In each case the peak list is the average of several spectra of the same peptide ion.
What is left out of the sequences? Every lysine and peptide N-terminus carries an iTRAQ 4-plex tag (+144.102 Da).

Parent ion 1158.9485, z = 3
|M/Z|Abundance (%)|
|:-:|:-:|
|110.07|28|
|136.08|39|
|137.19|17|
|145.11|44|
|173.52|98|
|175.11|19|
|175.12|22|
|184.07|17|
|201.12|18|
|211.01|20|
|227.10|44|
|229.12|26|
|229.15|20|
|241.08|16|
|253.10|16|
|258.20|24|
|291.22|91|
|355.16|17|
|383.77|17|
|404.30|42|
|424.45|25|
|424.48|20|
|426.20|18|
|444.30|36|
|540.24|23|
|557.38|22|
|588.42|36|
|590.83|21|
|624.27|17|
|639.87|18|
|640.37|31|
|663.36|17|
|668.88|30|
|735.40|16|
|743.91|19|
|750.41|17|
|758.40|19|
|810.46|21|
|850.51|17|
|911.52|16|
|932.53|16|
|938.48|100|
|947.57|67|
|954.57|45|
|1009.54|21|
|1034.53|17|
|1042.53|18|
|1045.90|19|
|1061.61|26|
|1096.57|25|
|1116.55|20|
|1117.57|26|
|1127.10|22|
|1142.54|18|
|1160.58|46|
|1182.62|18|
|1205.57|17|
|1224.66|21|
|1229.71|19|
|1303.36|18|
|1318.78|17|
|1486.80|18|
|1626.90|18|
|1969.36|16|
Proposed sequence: LFYNKPEVGYFNDLPEQANPFDALLK, very strong
Mods: only the fixed ones
Monoisotopic mass: 3473.8237 Da
Intensity explained: 44%
Order not shown by the fragments: F2-K5, P6-E7, F11-D13, P15-A18, F21-D22, A23-L24
Interpreted peaks:
291.22 y1 +K
404.30 y2 +L
588.42 y4 +AL
850.51 y6 +FD
947.57 y7 +P
1061.61 y8 +N
1486.80 y12
743.91 y12++
258.20 b1 +L
954.57 b5
590.83 b7++ +PE
640.37 b8++ +V
668.88 b9++ +G
750.41 b10++ +Y
938.48 b13++ +FND
735.40 y12-NH3++
1034.53 b15-H2O++
355.16 internal-PEQ
426.20 internal-PEQA
540.24 internal-PEQAN
136.08 imm(Y)
145.11 tag ion

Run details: The sample comes from Plasmodium falciparum. MS2 fragmentation method: HCD.